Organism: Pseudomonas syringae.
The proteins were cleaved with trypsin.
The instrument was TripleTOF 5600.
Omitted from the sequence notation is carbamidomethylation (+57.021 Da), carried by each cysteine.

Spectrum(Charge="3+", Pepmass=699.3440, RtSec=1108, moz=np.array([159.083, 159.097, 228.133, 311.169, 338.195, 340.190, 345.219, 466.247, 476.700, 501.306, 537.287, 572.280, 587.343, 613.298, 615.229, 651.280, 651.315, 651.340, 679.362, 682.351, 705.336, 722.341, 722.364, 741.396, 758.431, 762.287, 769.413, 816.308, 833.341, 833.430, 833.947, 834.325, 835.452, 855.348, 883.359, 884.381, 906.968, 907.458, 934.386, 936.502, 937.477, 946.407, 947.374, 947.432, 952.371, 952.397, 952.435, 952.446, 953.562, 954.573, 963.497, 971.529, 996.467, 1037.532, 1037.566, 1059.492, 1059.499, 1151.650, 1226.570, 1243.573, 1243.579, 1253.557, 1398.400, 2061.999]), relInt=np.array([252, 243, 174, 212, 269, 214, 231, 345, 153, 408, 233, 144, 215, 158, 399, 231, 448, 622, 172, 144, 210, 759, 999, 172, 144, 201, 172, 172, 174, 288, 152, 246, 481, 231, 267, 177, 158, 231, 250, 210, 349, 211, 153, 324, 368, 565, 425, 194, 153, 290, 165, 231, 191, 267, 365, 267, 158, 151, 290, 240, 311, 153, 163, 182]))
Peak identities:
y4	466.247
y5	537.287
y6	651.315
y7	722.364
y8	835.452
y9	936.502
y10	1037.532
y14++	741.396
b7	762.287
b8	833.341
b9	946.407
b10	1059.492
y7-NH3	705.336
b8-NH3	816.308
b12-H2O	1243.579
Plausible peptides: {"AGWGENM[+15.9949]ALITTLANAYGAR": "secure"}
Modifications: oxidation on M7
Elemental formula: C91H142N26O29S
Intensity explained: 27%
Residues whose order the peaks leave open: A1-N6, Y17-R20